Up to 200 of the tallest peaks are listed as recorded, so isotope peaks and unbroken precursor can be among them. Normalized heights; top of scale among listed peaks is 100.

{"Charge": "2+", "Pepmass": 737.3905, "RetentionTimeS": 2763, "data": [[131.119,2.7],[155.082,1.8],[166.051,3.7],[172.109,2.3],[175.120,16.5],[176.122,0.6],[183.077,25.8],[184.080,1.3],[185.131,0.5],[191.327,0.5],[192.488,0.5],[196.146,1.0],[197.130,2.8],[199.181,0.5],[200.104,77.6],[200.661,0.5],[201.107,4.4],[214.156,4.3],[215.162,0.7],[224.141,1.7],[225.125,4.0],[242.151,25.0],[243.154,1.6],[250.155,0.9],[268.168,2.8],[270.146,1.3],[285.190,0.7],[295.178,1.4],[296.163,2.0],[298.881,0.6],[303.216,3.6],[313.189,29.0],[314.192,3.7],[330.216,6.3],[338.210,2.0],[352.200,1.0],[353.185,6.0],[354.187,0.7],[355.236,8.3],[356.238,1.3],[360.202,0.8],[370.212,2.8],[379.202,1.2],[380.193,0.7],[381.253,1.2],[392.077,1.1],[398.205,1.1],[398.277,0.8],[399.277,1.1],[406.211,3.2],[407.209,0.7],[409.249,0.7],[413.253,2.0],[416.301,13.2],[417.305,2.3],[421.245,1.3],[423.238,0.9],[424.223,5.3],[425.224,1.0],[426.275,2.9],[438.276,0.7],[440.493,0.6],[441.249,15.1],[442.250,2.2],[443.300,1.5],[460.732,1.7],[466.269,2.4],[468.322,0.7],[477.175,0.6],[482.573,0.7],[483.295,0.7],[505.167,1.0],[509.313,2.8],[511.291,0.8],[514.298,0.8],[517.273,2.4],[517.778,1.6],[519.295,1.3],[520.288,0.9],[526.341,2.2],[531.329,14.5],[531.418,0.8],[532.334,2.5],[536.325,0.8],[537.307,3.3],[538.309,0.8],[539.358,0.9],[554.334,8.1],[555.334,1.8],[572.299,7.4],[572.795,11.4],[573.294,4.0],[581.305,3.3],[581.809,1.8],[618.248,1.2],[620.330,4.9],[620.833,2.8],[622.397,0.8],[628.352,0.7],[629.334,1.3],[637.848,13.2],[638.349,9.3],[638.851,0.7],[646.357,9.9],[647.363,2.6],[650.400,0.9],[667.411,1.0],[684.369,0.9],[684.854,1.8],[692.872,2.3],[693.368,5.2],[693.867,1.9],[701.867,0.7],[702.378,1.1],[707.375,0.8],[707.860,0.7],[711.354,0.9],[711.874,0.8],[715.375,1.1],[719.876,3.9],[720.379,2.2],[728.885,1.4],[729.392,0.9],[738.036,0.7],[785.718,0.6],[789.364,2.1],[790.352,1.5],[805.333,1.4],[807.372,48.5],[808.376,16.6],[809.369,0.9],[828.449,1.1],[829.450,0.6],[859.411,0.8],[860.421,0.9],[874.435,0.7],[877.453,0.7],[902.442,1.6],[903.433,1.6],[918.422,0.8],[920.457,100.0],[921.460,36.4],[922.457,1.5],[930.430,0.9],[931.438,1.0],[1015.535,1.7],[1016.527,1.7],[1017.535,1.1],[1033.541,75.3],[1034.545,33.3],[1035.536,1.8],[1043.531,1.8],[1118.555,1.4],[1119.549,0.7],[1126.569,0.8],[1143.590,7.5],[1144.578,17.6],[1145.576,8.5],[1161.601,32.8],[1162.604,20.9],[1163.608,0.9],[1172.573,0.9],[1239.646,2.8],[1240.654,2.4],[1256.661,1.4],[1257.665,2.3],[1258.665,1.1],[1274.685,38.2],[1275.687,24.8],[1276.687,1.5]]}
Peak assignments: 175.120 y1 +R, 303.216 y2 +K, 416.301 y3 +L, 531.329 y4 +D, 646.357 y5 +D, 807.372 y6 +C(cm), 920.457 y7 +L, 460.732 y7^2, 1033.541 y8 +I, 517.273 y8^2, 1161.601 y9 +Q, 581.305 y9^2, 1274.685 y10 +L, 637.848 y10^2, 200.104 b2 +AQ, 313.189 b3 +L, 441.249 b4 +Q, 554.334 b5 +I, 399.277 y3-NH3, 514.298 y4-NH3, 629.334 y5-NH3, 789.364 y6-H2O, 790.352 y6-NH3, 902.442 y7-H2O, 903.433 y7-NH3, 1015.535 y8-H2O, 1143.590 y9-H2O, 1144.578 y9-NH3, 572.299 y9-H2O^2, 572.795 y9-NH3^2, 1257.665 y10-NH3, 692.872 y11-H2O^2, 693.368 y11-NH3^2, 183.077 b2-NH3, 295.178 b3-H2O, 296.163 b3-NH3, 423.238 b4-H2O, 424.223 b4-NH3, 536.325 b5-H2O, 537.307 b5-NH3, 172.109 a2, 285.190 a3, 413.253 a4, 526.341 a5, 728.885 p-NH3^2, 214.156 internal-QL-CO, 242.151 internal-QL, 355.236 internal-LQI, 370.212 internal-QLQ, 392.077 internal-C(cm)DD, 468.322 internal-LQIL, 483.295 internal-QLQI, 505.167 internal-LC(cm)DD, 176.122 y1 isotope, 184.080 b2-NH3 isotope, 201.107 b2 isotope, 215.162 internal-QL-CO isotope, 243.154 internal-QL isotope, 314.192 b3 isotope, 356.238 internal-LQI isotope, 417.305 y3 isotope, 425.224 b4-NH3 isotope, 442.250 b4 isotope, 517.778 y8^2 isotope, 532.334 y4 isotope, 538.309 b5-NH3 isotope, 555.334 b5 isotope, 573.294 y9-NH3^2 isotope, 581.809 y9^2 isotope, 638.349 y10^2 isotope, 638.851 y10^2 2nd isotope, 647.363 y5 isotope, 693.867 y11-NH3^2 isotope, 729.392 p-NH3^2 isotope, 808.376 y6 isotope, 921.460 y7 isotope, 922.457 y7 2nd isotope, 1034.545 y8 isotope, 1145.576 y9-NH3 isotope, 1162.604 y9 isotope, 1163.608 y9 2nd isotope, 1258.665 y10-NH3 isotope, 1275.687 y10 isotope, 1276.687 y10 2nd isotope
Putative peptide: AQLQILC(cm)DDLKR [99%]
Elemental formula: C62H108N18O21S; Error: +0.5 ppm; Share of listed intensity explained: 87%; Backbone bonds with an ion: 10 of 11; Organism: Mytilus edulis; Neutral mass: 1472.766 Da

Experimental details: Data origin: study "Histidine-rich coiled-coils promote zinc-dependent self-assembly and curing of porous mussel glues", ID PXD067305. The biological source of the sample is Mytilus edulis. Proteolysis was carried out with trypsin. The instrument was Orbitrap Fusion.